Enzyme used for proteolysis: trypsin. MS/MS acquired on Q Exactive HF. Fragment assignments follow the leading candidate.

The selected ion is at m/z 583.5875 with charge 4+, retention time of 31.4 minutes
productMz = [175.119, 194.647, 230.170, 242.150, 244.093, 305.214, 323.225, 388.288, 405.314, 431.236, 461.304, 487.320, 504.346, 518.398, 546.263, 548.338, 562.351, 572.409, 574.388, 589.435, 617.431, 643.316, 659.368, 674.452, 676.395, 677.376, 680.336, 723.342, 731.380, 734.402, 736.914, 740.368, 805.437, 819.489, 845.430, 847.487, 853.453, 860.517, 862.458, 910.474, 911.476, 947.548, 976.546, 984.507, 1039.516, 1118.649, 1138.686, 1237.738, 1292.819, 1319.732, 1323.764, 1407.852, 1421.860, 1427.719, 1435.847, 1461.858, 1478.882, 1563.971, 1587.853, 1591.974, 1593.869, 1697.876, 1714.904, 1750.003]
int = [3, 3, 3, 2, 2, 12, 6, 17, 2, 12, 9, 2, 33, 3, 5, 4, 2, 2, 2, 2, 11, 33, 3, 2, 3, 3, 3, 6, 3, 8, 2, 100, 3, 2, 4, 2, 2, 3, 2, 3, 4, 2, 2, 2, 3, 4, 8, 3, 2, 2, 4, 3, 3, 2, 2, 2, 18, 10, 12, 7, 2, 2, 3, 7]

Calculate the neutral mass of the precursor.
2330.321 Da, which is the difference m/z − 1.00728 multiplied by 4.

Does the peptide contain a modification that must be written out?
Modified: yes (a TMTpro tag on K2 and a TMTpro tag on K6).

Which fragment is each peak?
[(175.119, "y1 +R"), (431.236, "y3 +QQ"), (546.263, "y4 +D"), (643.316, "y5 +P"), (740.368, "y6 +P"), (853.453, "y7 +I"), (910.474, "y8 +G"), (1039.516, "y9 +E"), (1714.904, "y12 +QDK[TMTpro]"), (504.346, "b2 +AK[TMTpro]"), (617.431, "b3 +I"), (860.517, "b5 +QD"), (1292.819, "b6 +K[TMTpro]"), (1421.860, "b7 +E"), (1478.882, "b8 +G"), (1591.974, "b9 +I"), (723.342, "y6-17"), (1697.876, "y12-17"), (487.320, "b2-17"), (1461.858, "b8-17"), (589.435, "a3"), (1563.971, "a9"), (242.150, "int. IQ"), (244.093, "int. QD"), (548.338, "int. DK[TMTpro]"), (562.351, "int. K[TMTpro]E"), (659.368, "int. DK[TMTpro]E-18"), (674.452, "int. K[TMTpro]IQ"), (676.395, "int. QDK[TMTpro]"), (677.376, "int. DK[TMTpro]E"), (734.402, "int. DK[TMTpro]EG"), (805.437, "int. QDK[TMTpro]E"), (305.214, "whole tag")]

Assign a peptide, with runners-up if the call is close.
AK[TMTpro]IQDK[TMTpro]EGIPPDQQR (very strong, 99%)

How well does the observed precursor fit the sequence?
We calculate m/z 583.5874, so the error is +0.2 ppm.

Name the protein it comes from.
Ubiquitin-ribosomal protein eL40 fusion protein (Uba52, P62986), residues 28 to 42; number of other genes with the same peptide: 11.

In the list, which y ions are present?
y1, y3, y4, y5, y6, y7, y8, y9 and y12.

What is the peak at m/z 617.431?
You are looking at b3 at m/z 617.431, which corresponds to the first 3 residues (AKI), charge 1+.